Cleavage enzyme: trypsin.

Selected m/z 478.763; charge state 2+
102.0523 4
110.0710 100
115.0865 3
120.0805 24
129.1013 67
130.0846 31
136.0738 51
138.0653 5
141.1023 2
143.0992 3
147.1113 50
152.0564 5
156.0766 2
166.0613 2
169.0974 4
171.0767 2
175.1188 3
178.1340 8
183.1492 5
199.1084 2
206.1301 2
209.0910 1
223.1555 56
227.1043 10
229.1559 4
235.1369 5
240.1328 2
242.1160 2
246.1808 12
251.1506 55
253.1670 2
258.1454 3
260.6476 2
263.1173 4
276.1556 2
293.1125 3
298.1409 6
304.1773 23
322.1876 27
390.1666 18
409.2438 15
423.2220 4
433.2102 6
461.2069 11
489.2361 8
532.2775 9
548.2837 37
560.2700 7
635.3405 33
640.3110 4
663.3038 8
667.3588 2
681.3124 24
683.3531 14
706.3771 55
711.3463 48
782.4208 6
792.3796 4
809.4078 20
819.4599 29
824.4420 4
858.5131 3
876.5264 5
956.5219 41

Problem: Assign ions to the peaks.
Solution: y1 147.1113, y2 246.1808, y3 409.2438, y5 635.3405, y6 706.3771, y7 819.4599, b2 251.1506, b3 322.1876, b5 548.2837, b6 711.3463, y1-18 129.1013, y1-17 130.0846, y2-17 229.1559, b3-18 304.1773, a2 223.1555, a6 683.3531, p 956.5219, AP-28 internal 141.1023, AP internal 169.0974, PE-28 internal 199.1084, PE-18 internal 209.0910, PE internal 227.1043, EY internal 293.1125, APE internal 298.1409, PEY internal 390.1666, APEY internal 461.2069, PEYV internal 489.2361, Imm-H 110.0710, Imm-Y 136.0738

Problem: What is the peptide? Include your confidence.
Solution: HLAPEYVK (99%)

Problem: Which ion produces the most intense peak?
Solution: m/z 110.0710 represents Imm-H, namely the immonium ion of histidine.

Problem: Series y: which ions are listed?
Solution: y1, y2, y3, y5, y6 and y7.